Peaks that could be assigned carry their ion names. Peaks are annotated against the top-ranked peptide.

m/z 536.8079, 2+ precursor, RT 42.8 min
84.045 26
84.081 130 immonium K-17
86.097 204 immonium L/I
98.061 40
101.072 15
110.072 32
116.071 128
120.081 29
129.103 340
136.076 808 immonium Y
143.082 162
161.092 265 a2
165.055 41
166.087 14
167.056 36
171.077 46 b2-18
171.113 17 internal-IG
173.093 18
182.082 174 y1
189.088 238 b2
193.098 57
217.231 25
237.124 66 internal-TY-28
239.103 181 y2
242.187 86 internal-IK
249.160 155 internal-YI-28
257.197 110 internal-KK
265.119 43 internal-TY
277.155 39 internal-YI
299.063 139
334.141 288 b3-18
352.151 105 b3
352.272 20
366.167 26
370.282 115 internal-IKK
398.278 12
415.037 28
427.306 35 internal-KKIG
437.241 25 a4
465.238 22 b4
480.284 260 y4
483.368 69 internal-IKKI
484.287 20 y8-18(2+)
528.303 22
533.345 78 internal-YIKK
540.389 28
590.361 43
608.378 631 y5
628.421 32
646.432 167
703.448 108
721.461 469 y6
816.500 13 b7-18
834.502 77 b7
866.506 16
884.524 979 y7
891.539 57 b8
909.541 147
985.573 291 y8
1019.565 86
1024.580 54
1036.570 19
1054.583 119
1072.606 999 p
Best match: STYIKKIGY
ID confidence: firm, 99%
Mods: none | Calculated mass: 1071.5964 Da | Precursor mass error: +4.5 ppm | Explained intensity: 78% | Bond coverage: 7 of 8 | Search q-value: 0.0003 | Measured neutral mass: 1071.601 Da | Residues the ladder does not order: K6-I7

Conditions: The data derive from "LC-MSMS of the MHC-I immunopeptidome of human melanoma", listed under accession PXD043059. The specimen is from Homo sapiens. Sample conditions: extract: MHC class I immunoprecipitated peptides. Keep in mind that nobody digested this sample with a protease before measuring it. Recorded on orbitrap.